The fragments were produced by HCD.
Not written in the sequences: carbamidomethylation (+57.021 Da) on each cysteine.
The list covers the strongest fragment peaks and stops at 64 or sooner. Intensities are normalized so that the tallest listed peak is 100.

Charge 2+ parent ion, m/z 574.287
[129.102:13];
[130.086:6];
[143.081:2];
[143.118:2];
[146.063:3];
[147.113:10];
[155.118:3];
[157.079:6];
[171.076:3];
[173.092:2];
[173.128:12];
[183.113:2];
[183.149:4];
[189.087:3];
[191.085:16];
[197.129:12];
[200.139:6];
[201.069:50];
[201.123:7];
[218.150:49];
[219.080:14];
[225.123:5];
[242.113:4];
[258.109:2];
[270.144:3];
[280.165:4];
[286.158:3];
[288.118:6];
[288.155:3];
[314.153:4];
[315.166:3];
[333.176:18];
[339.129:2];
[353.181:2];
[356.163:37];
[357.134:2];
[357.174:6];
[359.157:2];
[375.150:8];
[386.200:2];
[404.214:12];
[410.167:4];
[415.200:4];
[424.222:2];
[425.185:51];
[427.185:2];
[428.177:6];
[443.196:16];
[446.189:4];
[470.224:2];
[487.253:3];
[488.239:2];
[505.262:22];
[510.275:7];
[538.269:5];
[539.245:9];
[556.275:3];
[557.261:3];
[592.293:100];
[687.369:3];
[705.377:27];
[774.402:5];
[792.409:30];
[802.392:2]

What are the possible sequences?
#1 (-17.03)-QLMSLSTADAK, 99%

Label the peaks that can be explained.
| m/z | ion |
|---|---|
| 129.102 | y1-H2O |
| 130.086 | y1-NH3 |
| 147.113 | y1 |
| 171.076 | ST-H2O internal |
| 173.092 | TA internal |
| 189.087 | ST internal |
| 191.085 | MS-CO internal |
| 197.129 | a2 |
| 200.139 | y2-H2O |
| 201.069 | MS-H2O internal |
| 201.123 | y2-NH3 |
| 218.150 | y2 |
| 219.080 | MS internal |
| 225.123 | b2 |
| 258.109 | ADA internal |
| 270.144 | SLS-H2O internal |
| 288.118 | TAD internal |
| 288.155 | SLS internal |
| 315.166 | y3-H2O |
| 333.176 | y3 |
| 356.163 | b3 |
| 359.157 | TADA internal |
| 375.150 | STAD internal |
| 386.200 | y4-H2O |
| 404.214 | y4 |
| 415.200 | a4 |
| 425.185 | b4-H2O |
| 443.196 | b4 |
| 487.253 | y5-H2O |
| 488.239 | y5-NH3 |
| 505.262 | y5 |
| 538.269 | b5-H2O |
| 556.275 | b5 |
| 592.293 | y6 |
| 687.369 | y7-H2O |
| 705.377 | y7 |
| 774.402 | y8-H2O |
| 792.409 | y8 |

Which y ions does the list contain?
y1, y2, y3, y4, y5, y6, y7 and y8.